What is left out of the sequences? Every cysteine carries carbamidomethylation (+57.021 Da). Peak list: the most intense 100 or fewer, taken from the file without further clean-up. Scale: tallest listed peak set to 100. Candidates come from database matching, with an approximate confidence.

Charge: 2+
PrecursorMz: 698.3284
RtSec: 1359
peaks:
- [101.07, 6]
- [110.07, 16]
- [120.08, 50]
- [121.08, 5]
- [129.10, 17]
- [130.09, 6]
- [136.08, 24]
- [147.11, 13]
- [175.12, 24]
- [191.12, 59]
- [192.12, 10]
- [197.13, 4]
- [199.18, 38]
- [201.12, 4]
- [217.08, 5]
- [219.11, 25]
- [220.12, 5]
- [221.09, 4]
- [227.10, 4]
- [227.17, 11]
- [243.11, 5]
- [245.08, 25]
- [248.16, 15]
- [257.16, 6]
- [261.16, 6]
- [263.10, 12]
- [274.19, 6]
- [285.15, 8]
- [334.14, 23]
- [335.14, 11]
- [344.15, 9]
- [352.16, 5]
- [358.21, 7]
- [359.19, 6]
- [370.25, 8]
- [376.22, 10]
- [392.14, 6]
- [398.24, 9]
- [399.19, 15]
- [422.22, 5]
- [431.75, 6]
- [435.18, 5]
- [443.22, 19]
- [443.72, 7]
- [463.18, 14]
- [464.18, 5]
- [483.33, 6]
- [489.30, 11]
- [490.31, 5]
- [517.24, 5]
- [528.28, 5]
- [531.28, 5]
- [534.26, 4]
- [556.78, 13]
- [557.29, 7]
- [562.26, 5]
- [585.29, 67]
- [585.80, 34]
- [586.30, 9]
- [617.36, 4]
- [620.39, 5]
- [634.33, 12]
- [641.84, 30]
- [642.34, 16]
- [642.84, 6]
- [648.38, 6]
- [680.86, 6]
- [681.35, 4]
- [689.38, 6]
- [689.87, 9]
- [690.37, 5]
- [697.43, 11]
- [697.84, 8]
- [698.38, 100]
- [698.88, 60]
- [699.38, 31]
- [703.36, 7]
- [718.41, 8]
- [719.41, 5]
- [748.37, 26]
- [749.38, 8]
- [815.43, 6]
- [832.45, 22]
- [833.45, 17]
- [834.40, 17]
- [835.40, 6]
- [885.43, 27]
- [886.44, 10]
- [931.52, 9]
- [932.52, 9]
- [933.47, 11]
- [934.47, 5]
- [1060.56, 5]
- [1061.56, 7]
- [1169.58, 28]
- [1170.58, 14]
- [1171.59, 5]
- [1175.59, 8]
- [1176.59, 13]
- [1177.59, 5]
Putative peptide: YGNQVMAEELNK - 90%
Precursor error: -5.6 ppm | Intensity explained: 10% | Protein: Glutamyl-tRNA(Gln) amidotransferase subunit A, chloroplastic/mitochondrial (GATA, Q9LI77) | Location: 373-384 | Protein's organism: Arabidopsis thaliana | Measured neutral mass: 1394.642 Da | Order not fixed by the main ion series: Y1-G2, N3-Q4, A7-L10
Ion assignments:
136.08  imm(Y)
834.40  y7
129.10  y1-H2O
147.11  y1
933.47  y8
1175.59  y10
703.36  y6
101.07  imm(Q)
261.16  y2
835.40  y7 iso1
130.09  y1-NH3
562.26  b5
221.09  b2
Probable co-eluting peptide: AFDEVNTQLQTK, 2+, precursor 697.35. Ions: b2 219.11, y2 248.16, b3 334.14, y3 376.22, b4 463.18, y4 489.30, y5 617.36, y6 718.41, y7 832.45, y8 931.52, y9 1060.56

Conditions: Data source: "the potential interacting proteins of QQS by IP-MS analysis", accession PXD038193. The origin of the sample is Arabidopsis thaliana. Sample conditions: material: anthers; time: flower stage 12-15; genotype: wild type; extract: anti-FLAG immunoprecipitation. The proteins underwent trypsin digestion. Acquisition details: instrument LTQ, fragmentation HCD.